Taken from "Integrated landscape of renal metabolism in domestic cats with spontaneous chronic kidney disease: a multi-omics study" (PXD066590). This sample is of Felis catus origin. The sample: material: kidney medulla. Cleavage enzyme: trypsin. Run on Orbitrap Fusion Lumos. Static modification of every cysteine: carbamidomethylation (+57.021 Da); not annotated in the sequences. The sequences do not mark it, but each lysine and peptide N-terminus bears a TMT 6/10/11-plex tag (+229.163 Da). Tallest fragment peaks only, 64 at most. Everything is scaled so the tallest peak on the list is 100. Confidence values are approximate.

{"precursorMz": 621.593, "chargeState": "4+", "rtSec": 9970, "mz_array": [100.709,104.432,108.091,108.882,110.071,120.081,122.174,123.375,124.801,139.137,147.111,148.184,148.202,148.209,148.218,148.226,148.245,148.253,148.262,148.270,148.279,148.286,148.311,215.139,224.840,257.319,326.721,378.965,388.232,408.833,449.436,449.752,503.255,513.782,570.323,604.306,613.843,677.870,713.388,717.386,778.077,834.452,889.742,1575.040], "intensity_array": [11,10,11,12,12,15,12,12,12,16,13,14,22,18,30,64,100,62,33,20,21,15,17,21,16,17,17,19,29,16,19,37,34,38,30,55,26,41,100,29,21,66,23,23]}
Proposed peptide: AAELFHQLSQALEVLTDAAAR
ID confidence: high, 99%
Calculated monoisotopic mass: 2482.3383 Da
Explained intensity: 43%
Bonds covered: 11 of 20
Protein: DnaJ heat shock protein family (Hsp40) member C17 (DNAJC17, A0ABI7XIB0)
Position in protein: 76-96
Order taken from the database: A1-H6, L12-E13, A18-R21
Marked peaks: 388.232: y4, 503.255: y5, 604.306: y6, 717.386: y7, 449.752: b6^2, 513.782: b7^2, 570.323: b8^2, 613.843: b9^2, 677.870: b10^2, 713.388: b11^2, 834.452: b13^2, 215.139: int. LT, 110.071: Imm-H, 120.081: Imm-F